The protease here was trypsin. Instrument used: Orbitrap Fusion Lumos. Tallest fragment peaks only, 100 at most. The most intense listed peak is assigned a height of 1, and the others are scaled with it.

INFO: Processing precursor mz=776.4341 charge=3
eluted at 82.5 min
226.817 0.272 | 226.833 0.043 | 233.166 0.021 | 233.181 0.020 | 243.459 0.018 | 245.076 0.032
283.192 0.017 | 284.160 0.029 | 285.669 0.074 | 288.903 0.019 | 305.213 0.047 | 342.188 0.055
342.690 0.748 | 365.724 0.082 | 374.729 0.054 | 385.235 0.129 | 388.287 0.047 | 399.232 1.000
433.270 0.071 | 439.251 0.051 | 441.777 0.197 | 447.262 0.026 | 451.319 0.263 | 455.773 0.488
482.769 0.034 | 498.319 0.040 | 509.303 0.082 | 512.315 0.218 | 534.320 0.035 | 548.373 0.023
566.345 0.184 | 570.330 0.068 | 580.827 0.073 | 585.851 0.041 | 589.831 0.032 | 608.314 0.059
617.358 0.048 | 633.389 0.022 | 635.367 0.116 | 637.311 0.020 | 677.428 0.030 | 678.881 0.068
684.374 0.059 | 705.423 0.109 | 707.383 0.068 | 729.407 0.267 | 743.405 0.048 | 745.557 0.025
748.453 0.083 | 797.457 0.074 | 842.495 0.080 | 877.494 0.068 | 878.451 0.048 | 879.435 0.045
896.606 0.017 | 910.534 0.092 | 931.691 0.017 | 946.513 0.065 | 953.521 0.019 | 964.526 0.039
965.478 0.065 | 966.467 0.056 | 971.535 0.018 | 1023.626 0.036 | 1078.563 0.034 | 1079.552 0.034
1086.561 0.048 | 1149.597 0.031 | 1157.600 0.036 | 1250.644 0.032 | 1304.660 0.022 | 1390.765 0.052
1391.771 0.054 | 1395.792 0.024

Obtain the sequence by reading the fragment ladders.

A precursor at m/z 776.4341 with charge 3+ means a neutral mass of 2326.280 Da.

Stepping through the y ions from the C-terminus, beginning from water plus a proton (19.018):
y1 451.319: +432.301 = K(+304.21)
y2 566.345: +115.026 = D
y3 729.407: +163.062 = Y
y4 842.495: +113.088 = L/I
y5 971.535: +129.040 = E
y6 1086.561: +115.026 = D
y7 1157.600: +71.039 = A
y8 1304.660: +147.060 = F
MH+ - last y ion: 1022.63 = a gap, left open

b fragments, read from the N-terminus, starting with one proton (1.007):
b1 433.270: +432.263 = Q with the terminal +304.21
b2 570.330: +137.060 = H
b3 684.374: +114.044 = N
b4 797.457: +113.083 = L/I
b5 910.534: +113.077 = L/I
b6 1023.626: +113.092 = L/I

The matched sequence, [TMTpro]-QHNLIIFADEIYDK[TMTpro], has a theoretical mass of 2326.282 Da. The mass differences alone cannot distinguish L from I.

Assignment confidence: 99%
Peak assignments: 451.319 [y1]; 566.345 [y2]; 729.407 [y3]; 842.495 [y4]; 971.535 [y5]; 1086.561 [y6]; 1157.600 [y7]; 1304.660 [y8]; 433.270 [b1]; 570.330 [b2]; 285.669 [b2^2]; 684.374 [b3]; 342.690 [b3^2]; 797.457 [b4]; 399.232 [b4^2]; 910.534 [b5]; 455.773 [b5^2]; 1023.626 [b6]; 512.315 [b6^2]; 585.851 [b7^2]; 678.881 [b9^2]; 743.405 [b10^2]; 953.521 [y5-H2O]; 447.262 [b5-NH3^2]; 245.076 [internal DE]; 305.213 [tag ion]